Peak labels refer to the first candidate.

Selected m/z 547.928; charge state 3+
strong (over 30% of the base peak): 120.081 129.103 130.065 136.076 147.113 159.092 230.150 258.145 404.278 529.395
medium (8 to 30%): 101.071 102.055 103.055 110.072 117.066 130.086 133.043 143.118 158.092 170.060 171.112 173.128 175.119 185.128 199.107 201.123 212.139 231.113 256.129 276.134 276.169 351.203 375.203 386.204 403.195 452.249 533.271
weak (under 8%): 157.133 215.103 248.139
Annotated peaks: Q immonium = 101.071, a_1 = 117.066, F immonium = 120.081, y_1-H2O = 129.103, y_1-NH3 = 130.086, C(cam) immonium = 133.043, y_1 = 147.113, W immonium = 159.092, a_2 = 230.150, internal PTG = 256.129, b_2 = 258.145, y_2-H2O = 276.169, y_3 = 351.203, internal QFV = 375.203, b_3 = 386.204, internal PTGF = 403.195, y_4 = 452.249, b_4 = 533.271
What it could be:
1) (+43.01)-TIQFVDWC(+57.02)PTGFK - 0.99
Modifications: carbamylation on the N-terminus and carbamidomethylation on C8
Formula: C76H108N18O21S
Monoisotopic mass: 1640.7657 Da
Matched intensity: 52%
Cleavages seen: 6 of 12
Observed mass: 1640.762 Da
Residues whose order the peaks leave open: T1-I2, V5-P9, G11-F12

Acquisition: The sample is from Homo sapiens. Sample conditions: strain: HUVEC (primary human umbilical vein endothelial cells); material: endothelial cells; extract: cytoplasmic protein fraction; treatment: untreated control; method: Q Exactive, data-dependent acquisition, label-free. Proteins were digested with trypsin. Dissociation method: HCD.